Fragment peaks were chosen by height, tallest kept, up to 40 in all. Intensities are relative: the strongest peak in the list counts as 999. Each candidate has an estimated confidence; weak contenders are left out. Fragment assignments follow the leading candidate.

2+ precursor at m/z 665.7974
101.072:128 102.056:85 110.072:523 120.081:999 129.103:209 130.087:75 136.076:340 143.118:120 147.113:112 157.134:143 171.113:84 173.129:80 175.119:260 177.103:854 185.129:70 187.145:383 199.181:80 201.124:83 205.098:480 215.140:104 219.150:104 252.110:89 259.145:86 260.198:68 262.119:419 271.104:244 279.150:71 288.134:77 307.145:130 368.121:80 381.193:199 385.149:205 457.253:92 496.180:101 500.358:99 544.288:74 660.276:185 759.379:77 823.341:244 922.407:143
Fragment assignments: 271.104 -> y2; 385.149 -> y3; 660.276 -> y5; 823.341 -> y6; 922.407 -> y7; 205.098 -> b2; 262.119 -> b3; 368.121 -> y3-NH3; 496.180 -> y4-NH3; 177.103 -> a2; 252.110 -> int(NH); 101.072 -> Q immonium; 110.072 -> H immonium; 120.081 -> F immonium; 136.076 -> Y immonium
Top hit: GFGFVYFQNHD
Reliability: high, 99%
Modifications: none | Chemical formula: C64H79N15O17 | Monoisotopic mass: 1329.5778 Da | Mass error: +1.8 ppm | Share of listed intensity explained: 63% | Bond coverage: 7 of 10 | Protein match: Heterogeneous nuclear ribonucleoprotein A0 (HNRNPA0, Q13151) | Organism: Homo sapiens | Peptide ends: one end was not made by the enzyme | Stretches of unproven order: G1-F2, F7-Q8, H10-D11

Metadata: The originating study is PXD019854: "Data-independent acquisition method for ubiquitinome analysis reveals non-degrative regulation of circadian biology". Derived from Homo sapiens. Experimental condition: strain: U2OS; material: cells; treatment: MG132 (proteasome inhibitor); dose: 10 µM; time: 4 h; medium: DMEM with 10% fetal bovine serum; extract: diGly (K-ε-GG) antibody enrichment; fraction: pool P2. Digestion protease: trypsin. Acquired on Q Exactive with HCD.